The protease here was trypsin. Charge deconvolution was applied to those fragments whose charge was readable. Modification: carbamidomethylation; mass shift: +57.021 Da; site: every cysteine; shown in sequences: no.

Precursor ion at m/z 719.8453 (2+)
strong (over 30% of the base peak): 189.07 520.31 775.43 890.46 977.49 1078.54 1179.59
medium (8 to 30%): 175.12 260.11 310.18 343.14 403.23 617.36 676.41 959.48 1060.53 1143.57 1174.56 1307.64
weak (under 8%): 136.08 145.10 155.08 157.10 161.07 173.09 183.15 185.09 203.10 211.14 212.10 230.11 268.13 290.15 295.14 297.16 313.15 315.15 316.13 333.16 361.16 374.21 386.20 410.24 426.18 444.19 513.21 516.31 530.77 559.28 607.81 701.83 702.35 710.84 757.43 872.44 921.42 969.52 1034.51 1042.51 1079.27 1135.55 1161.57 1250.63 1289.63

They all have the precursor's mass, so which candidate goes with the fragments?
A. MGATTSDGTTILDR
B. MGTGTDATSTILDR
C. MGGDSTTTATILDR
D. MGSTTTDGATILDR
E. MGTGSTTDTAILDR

Candidate A, MGATTSDGTTILDR.

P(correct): 0.99
Interpreted peaks: 175.12 (y1); 290.15 (y2); 403.23 (y3); 516.31 (y4); 617.36 (y5); 775.43 (y7); 890.46 (y8); 977.49 (y9); 1078.54 (y10); 1179.59 (y11); 1250.63 (y12); 1307.64 (y13); 189.07 (b2); 260.11 (b3); 361.16 (b4); 386.20 (y3-NH3); 757.43 (y7-H2O); 872.44 (y8-H2O); 959.48 (y9-H2O); 1060.53 (y10-H2O); 530.77 (y10-H2O++); 1161.57 (y11-H2O); 1289.63 (y13-H2O); 343.14 (b4-H2O); 444.19 (b5-H2O); 161.07 (a2); 333.16 (a4); 710.84 (p-H2O++); 145.10 (AT-CO internal); 155.08 (AT-H2O internal); 173.09 (AT internal); 185.09 (TT-H2O internal); 203.10 (TT internal); 212.10 (GAT-H2O internal); 230.11 (GAT internal)